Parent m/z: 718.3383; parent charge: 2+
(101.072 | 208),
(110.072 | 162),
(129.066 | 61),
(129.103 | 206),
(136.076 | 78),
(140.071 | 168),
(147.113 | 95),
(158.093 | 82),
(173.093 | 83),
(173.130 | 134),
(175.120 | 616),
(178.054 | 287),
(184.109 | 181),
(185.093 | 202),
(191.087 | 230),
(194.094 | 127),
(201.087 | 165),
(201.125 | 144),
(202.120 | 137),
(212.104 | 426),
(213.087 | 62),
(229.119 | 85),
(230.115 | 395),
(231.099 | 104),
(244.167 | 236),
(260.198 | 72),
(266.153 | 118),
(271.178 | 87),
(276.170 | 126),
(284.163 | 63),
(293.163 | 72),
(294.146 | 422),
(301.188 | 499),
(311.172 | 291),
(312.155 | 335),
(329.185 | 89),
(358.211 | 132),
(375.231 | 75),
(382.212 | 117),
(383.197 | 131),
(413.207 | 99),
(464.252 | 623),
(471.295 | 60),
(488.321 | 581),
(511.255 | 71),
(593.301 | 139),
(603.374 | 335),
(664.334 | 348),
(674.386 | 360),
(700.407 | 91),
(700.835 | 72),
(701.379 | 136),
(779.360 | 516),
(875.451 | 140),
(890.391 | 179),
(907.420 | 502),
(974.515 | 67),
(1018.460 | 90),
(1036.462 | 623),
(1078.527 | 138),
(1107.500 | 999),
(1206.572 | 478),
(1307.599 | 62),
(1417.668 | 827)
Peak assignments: 1107.500 y10, 1036.462 y9, 464.252 y4, 779.360 y7, 907.420 y8, 301.188 y3, 1206.572 y11, 212.104 b2-H2O, 230.115 b2, 664.334 y6, 312.155 b3-NH3, 311.172 b3-H2O, 244.167 y2, 101.072 a1, 129.103 y1-H2O, 890.391 y8-NH3, 201.087 internal-AE, 201.125 internal-TV, 593.301 y5, 202.120 a2, 173.130 internal-TV-CO, 383.197 b4-NH3, 382.212 b4-H2O, 147.113 y1, 1018.460 y9-H2O, 329.185 b3, 173.093 internal-AE-CO, 136.076 immonium Y, 511.255 b5-H2O, 284.163 y3-NH3, 213.087 b2-NH3
Suggested sequence: QTVAEQDAEYGPK - very high
Monoisotopic mass: 1434.6627 Da | Precursor error: -0.4 ppm | Bond coverage: 11 of 12 | Protein match: Adenosine 5'-phosphosulfate reductase (cysH, A0ABY3YWK3) | Species: Streptomyces rimosus | Observed mass: 1434.662 Da

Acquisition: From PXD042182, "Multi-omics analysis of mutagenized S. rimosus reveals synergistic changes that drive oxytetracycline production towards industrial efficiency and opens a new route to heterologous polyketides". The material is from Streptomyces rimosus subsp. rimosus. The sample: material: cells. Digestion: trypsin. Acquired on Q Exactive HF. Multiply charged fragments may be listed at their singly charged m/z, since the data were charge-deconvoluted.